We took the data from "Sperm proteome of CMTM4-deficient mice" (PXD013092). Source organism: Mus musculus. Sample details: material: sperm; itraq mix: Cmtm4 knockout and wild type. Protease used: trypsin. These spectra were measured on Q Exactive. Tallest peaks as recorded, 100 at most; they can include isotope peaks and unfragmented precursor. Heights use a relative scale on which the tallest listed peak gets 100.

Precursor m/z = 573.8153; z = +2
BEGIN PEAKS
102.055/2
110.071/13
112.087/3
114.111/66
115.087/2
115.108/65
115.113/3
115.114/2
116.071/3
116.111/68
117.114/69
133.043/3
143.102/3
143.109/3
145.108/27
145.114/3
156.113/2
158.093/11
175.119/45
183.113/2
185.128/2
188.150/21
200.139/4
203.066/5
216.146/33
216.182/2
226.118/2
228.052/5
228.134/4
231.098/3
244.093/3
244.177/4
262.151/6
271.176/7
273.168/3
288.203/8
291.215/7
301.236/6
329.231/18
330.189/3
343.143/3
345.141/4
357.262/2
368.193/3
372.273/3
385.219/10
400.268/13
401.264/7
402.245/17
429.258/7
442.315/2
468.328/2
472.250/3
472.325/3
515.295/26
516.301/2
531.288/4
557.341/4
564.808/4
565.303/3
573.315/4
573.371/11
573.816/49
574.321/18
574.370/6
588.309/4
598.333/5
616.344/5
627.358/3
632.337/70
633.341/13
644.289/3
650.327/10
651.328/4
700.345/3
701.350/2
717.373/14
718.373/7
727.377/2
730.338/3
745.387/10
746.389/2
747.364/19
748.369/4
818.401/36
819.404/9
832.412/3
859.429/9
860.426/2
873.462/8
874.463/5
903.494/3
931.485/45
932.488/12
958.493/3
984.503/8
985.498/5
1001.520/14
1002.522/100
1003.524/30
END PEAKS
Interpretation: [+144.1021]-ALADTENLR
Probability correct: 99%
Runners-up: n/a
Elemental formula: C45[13C]3H83N14[15N]O17 | Bonds covered: 8 of 8 | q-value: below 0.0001 | Neutral mass: 1145.616 Da | Order not shown by the fragments: none
What each peak is: 632.337 y5 | 117.114 reporter | 116.111 reporter | 114.111 reporter | 115.108 reporter | 573.816 parent++ | 175.119 y1 | 931.485 y8 | 818.401 y7 | 216.146 b1 | 145.108 tag ion | 515.295 b4 | 188.150 a1 | 747.364 y6 | 574.321 parent++ M+1 | 329.231 b2 | 402.245 y3 | 633.341 y5 M+1 | 400.268 b3 | 932.488 y8 M+1 | 158.093 y1-NH3 | 385.219 y3-NH3 | 745.387 b6 | 859.429 b7 | 819.404 y7 M+1 | 288.203 y2 | 271.176 y2-NH3 | 301.236 a2 | 616.344 b5 | 598.333 b5-H2O | 531.288 y4 | 345.141 int. TEN | 200.139 int. NL-CO | 228.134 int. NL | 564.808 parent-H2O++ | 748.369 y6 M+1 | 231.098 int. TE | 112.087 immonium R-NH3 | 730.338 y6-NH3 | 244.093 int. EN | 372.273 a3 | 115.113 reporter | 115.114 reporter | 516.301 b4 M+1 | 860.426 b7 M+1 | 102.055 immonium E | 727.377 b6-H2O | 746.389 b6 M+1 | 185.128 int. LA